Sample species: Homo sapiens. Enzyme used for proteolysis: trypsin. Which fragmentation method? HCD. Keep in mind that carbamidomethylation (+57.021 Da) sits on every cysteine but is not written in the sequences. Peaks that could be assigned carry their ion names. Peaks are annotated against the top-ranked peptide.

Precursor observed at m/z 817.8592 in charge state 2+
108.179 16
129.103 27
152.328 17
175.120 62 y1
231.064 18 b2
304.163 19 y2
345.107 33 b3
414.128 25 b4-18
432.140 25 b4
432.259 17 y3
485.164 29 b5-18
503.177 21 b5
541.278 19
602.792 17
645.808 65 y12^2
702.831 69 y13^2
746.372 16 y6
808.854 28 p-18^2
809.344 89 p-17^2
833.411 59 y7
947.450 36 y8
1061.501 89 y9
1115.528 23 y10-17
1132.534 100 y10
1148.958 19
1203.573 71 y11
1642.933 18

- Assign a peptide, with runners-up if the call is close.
  DDNSAANNSANEKER, very high, 99%